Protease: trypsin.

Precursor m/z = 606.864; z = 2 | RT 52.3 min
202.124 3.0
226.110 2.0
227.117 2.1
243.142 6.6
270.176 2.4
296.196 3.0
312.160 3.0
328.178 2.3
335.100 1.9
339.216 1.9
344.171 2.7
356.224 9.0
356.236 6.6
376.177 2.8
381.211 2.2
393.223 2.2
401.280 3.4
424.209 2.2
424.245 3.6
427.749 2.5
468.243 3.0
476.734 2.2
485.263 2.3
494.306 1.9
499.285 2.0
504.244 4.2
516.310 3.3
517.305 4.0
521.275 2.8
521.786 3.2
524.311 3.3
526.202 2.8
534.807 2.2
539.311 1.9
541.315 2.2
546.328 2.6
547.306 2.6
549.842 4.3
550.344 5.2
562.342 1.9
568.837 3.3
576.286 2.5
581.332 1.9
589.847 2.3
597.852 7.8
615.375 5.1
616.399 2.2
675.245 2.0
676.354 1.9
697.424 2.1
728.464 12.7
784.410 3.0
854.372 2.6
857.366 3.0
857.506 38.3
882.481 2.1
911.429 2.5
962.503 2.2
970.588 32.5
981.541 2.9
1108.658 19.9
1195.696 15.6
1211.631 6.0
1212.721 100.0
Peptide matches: {"NKLELVDILR": 0.99}
Formula: C54H97N15O16
Calculated mass: 1211.7238 Da
Explained intensity: 60%
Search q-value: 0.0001
Fragment matches:
243.14,b(2)
356.22,b(3)
401.28,y(3)
468.24,b(4)-NH3
485.26,b(4)
499.29,y(4)-NH3
516.31,y(4)
549.84,y(9)++
550.34,y(9)++ isotope
581.33,b(5)-NH3
597.85,p-H2O++
615.38,y(5)
697.42,b(6)
728.46,y(6)
857.51,y(7)
970.59,y(8)
1212.72,p